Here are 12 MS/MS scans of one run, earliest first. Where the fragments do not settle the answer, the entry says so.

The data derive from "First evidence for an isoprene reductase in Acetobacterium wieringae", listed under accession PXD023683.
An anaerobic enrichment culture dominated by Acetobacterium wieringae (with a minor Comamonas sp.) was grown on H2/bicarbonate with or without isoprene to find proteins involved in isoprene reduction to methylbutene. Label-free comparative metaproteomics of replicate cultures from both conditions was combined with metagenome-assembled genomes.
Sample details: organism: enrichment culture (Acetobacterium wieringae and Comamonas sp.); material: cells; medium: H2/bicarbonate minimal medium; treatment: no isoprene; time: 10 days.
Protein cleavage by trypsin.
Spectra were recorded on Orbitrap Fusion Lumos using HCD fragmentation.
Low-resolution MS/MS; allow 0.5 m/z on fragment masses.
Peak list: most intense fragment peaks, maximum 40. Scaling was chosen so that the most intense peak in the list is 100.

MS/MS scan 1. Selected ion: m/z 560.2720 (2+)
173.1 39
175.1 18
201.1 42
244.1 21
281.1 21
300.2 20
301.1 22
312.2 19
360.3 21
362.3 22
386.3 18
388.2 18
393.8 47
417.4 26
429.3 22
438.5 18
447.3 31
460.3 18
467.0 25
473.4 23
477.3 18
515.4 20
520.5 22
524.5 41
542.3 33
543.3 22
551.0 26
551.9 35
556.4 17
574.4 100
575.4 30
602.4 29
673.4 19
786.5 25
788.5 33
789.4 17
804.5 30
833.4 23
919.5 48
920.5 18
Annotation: 173.1 -> a2, 201.1 -> b2, 362.3 -> y3, 447.3 -> b4, 460.3 -> y4-NH3 or y8²⁺, 477.3 -> y4, 556.4 -> y5-H2O, 574.4 -> y5, 575.4 -> y5 13C, 673.4 -> y6, 788.5 -> y7, 789.4 -> y7 13C, 919.5 -> y8, 920.5 -> y8 13C
Candidate: AEMDVPN[Deamidated]SKK, probability 98%
Share of listed intensity explained: 41%
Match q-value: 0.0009

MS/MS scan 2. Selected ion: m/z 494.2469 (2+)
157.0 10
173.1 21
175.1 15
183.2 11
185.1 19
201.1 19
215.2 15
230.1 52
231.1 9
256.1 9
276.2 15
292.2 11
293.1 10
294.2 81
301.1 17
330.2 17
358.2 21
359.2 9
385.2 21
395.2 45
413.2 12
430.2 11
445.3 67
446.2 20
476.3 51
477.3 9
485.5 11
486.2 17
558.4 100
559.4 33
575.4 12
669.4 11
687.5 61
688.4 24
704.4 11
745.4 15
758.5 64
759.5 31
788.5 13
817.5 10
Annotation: 175.1 -> y1, 230.1 -> b2, 301.1 -> b3, 413.2 -> b4-NH3, 430.2 -> b4, 445.3 -> y4, 446.2 -> y4 13C, 485.5 -> p-H2O²⁺, 558.4 -> y5, 559.4 -> y5 13C, 669.4 -> y6-H2O, 687.5 -> y6, 688.4 -> y6 13C, 758.5 -> y7, 759.5 -> y7 13C
Candidate: NN[Deamidated]AEIGNVR, probability 60%; else N[Deamidated]NAEIGNVR, probability 40%
Too few site-determining ions to place the modification firmly.

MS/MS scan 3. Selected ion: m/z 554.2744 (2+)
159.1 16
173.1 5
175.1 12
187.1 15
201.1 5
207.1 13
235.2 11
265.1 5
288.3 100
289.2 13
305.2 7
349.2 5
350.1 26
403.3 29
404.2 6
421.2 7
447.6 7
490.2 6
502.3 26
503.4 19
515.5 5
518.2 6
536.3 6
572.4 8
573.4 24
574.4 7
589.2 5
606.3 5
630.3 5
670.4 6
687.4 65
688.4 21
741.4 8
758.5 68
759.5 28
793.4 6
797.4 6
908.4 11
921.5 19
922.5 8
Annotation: 159.1 -> a2, 175.1 -> y1, 187.1 -> b2, 288.3 -> y2, 350.1 -> b3, 403.3 -> y3, 404.2 -> y3 13C, 421.2 -> b4, 502.3 -> y4, 518.2 -> b5-NH3, 573.4 -> y5, 574.4 -> y5 13C, 589.2 -> b6-NH3, 606.3 -> b6, 670.4 -> y6-NH3, 687.4 -> y6, 688.4 -> y6 13C, 741.4 -> y7-NH3, 758.5 -> y7, 759.5 -> y7 13C, 921.5 -> y8, 922.5 -> y8 13C
Candidate: DAYANAVN[Deamidated]IR, probability 98%
Share of listed intensity explained: 78%
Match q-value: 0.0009

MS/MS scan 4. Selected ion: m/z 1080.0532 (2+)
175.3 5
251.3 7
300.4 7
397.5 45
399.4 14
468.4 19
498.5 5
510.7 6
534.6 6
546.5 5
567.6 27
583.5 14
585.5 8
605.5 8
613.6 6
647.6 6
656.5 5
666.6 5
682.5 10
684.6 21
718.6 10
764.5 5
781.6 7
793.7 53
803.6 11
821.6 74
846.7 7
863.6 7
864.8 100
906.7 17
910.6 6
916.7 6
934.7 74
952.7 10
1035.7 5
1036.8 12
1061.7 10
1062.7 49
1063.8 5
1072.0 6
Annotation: nothing assigned
Candidate: no reliable match

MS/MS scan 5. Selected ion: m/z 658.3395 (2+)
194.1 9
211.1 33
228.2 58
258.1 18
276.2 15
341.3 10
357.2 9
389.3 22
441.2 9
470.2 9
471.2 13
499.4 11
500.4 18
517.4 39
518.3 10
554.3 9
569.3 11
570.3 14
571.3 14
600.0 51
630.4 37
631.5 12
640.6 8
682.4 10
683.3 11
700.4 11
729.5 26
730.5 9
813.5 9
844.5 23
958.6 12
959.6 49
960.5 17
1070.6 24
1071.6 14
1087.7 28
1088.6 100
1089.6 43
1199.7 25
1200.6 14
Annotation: 211.1 -> b2-NH3, 228.2 -> b2, 258.1 -> y2-H2O, 276.2 -> y2, 357.2 -> b3, 389.3 -> y3, 499.4 -> y4-H2O, 500.4 -> y4-NH3, 517.4 -> y4, 518.3 -> y4 13C, 569.3 -> b5-H2O, 570.3 -> b5-NH3, 600.0 -> y10-H2O²⁺, 630.4 -> y5, 631.5 -> y5 13C, 729.5 -> y6, 730.5 -> y6 13C, 844.5 -> y7, 959.6 -> y8, 960.5 -> y8 13C, 1070.6 -> y9-H2O, 1071.6 -> y9-H2O 13C, 1088.6 -> y9, 1089.6 -> y9 13C, 1199.7 -> y10-NH3, 1200.6 -> y10-NH3 13C
Candidate: VQEN[Deamidated]DVIQIEK, probability 99%
Share of listed intensity explained: 81%

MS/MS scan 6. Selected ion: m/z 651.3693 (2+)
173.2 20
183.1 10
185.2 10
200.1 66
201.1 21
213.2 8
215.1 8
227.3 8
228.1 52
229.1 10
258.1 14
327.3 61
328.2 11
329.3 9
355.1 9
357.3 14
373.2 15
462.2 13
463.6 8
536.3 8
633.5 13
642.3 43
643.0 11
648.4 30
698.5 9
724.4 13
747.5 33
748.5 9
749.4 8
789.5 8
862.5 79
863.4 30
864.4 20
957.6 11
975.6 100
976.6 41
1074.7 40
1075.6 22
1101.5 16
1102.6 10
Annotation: 200.1 -> a2, 228.1 -> b2, 327.3 -> b3, 462.2 -> y4, 642.3 -> p-H2O²⁺, 648.4 -> y6, 747.5 -> y7, 748.5 -> y7 13C, 862.5 -> y8, 863.4 -> y8 13C, 957.6 -> y9-H2O, 975.6 -> y9, 976.6 -> y9 13C, 1074.7 -> y10, 1075.6 -> y10 13C
Candidate: NLVLN[Deamidated]VGETTIK, probability 98%
Share of listed intensity explained: 68%
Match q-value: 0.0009

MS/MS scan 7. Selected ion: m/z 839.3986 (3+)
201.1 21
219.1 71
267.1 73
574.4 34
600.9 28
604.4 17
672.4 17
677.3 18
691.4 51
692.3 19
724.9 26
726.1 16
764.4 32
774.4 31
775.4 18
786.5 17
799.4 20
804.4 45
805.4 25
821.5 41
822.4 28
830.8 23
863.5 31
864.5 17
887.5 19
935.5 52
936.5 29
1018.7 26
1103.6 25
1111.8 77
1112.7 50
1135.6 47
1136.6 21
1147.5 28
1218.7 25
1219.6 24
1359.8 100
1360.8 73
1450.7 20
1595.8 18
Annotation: 574.4 -> b12²⁺, 600.9 -> b13-H2O²⁺, 604.4 -> y5, 672.4 -> b7, 691.4 -> y6, 692.3 -> y6 13C, 786.5 -> y7-H2O, 799.4 -> b9-NH3, 804.4 -> y7, 805.4 -> y7 13C, 935.5 -> y8, 936.5 -> y8 13C, 1135.6 -> y10, 1136.6 -> y10 13C, 1147.5 -> b12, 1218.7 -> b13, 1219.6 -> b13 13C, 1450.7 -> b15-H2O
Candidate: VPFVAGTGSN[Deamidated]DTAYSIMLSQEAEK, probability 75%

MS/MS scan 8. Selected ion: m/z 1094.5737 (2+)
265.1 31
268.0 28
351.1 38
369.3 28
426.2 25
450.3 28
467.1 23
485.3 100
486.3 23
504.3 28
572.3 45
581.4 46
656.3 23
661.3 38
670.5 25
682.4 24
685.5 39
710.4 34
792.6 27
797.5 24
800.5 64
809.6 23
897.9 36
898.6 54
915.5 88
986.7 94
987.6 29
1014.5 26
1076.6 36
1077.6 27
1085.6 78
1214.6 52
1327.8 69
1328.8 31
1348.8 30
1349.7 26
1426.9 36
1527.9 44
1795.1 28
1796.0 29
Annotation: 265.1 -> b2, 485.3 -> y5, 486.3 -> y5 13C, 572.3 -> y6, 661.3 -> b6, 685.5 -> y7, 800.5 -> y8, 897.9 -> y18²⁺, 915.5 -> y9, 986.7 -> y10, 987.6 -> y10 13C, 1214.6 -> y12, 1327.8 -> y13, 1328.8 -> y13 13C, 1426.9 -> y14, 1527.9 -> y15, 1795.1 -> y18, 1796.0 -> y18 13C
Candidate: TYEPGITVLEVAN[Deamidated]DISPGLAK, probability 99%
Share of listed intensity explained: 56%
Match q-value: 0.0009

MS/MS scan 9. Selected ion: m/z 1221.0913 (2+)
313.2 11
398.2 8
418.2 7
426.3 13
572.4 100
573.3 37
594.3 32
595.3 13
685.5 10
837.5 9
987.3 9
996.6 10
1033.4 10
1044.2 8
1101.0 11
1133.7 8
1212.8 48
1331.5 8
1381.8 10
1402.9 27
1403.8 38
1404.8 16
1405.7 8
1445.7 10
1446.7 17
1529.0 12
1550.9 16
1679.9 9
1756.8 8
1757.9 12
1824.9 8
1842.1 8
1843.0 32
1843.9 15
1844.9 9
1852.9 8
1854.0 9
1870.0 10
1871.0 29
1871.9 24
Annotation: nothing assigned
Candidate: unassigned

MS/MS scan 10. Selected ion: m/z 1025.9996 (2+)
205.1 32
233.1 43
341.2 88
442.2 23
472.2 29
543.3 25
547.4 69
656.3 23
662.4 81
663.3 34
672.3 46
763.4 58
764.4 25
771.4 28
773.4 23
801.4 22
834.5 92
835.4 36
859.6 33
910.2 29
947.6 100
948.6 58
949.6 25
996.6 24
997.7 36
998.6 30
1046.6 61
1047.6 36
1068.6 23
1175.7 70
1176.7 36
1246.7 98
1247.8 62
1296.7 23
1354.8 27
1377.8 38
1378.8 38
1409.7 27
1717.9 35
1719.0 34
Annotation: 205.1 -> a2, 233.1 -> b2, 472.2 -> y4-H2O, 547.4 -> y5, 656.3 -> b6-H2O, 662.4 -> y6, 663.3 -> y6 13C, 763.4 -> y7, 764.4 -> y7 13C, 834.5 -> y8, 835.4 -> y8 13C, 859.6 -> y16²⁺, 910.2 -> y17²⁺, 947.6 -> y9, 948.6 -> y9 13C, 1046.6 -> y10, 1047.6 -> y10 13C, 1175.7 -> y11, 1176.7 -> y11 13C, 1246.7 -> y12, 1247.8 -> y12 13C, 1377.8 -> y13, 1378.8 -> y13 13C, 1717.9 -> y16, 1719.0 -> y16 13C
Candidate: TMTPDQMAEVLATN[Deamidated]GMLVK, probability 99%
Share of listed intensity explained: 73%
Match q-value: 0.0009

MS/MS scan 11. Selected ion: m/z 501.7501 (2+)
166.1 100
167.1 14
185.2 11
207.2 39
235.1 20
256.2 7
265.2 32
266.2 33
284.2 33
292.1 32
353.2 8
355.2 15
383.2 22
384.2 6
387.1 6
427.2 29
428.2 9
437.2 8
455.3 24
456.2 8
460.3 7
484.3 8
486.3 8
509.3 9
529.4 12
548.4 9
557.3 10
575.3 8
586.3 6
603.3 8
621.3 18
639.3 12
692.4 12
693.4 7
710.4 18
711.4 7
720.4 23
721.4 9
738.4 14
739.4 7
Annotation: 166.1 -> y1, 207.2 -> a2, 235.1 -> b2, 265.2 -> y2, 292.1 -> b3, 427.2 -> a4, 437.2 -> b4-H2O, 455.3 -> b4, 456.2 -> b4 13C, 548.4 -> y5, 621.3 -> b6-H2O, 639.3 -> b6, 710.4 -> a7, 720.4 -> b7-H2O, 721.4 -> b7-H2O 13C, 738.4 -> b7, 739.4 -> b7 13C
Candidate: SFGYPSVVF, probability 99%
Share of listed intensity explained: 60%
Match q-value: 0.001

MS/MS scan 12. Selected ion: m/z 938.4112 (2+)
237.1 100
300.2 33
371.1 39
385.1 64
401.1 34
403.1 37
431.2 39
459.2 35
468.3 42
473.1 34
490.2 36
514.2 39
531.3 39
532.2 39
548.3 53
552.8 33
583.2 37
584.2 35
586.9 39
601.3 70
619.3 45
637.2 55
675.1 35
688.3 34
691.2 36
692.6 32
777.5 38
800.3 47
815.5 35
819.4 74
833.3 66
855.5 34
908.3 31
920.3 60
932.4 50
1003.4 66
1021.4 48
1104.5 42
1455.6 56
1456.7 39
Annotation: 237.1 -> y2, 619.3 -> b6-H2O, 637.2 -> b6, 833.3 -> b8, 1003.4 -> b10-H2O, 1021.4 -> b10, 1455.6 -> b14, 1456.7 -> b14 13C
Candidate: EFGDTSPVGMTFGELASM, probability 90%
Share of listed intensity explained: 26%
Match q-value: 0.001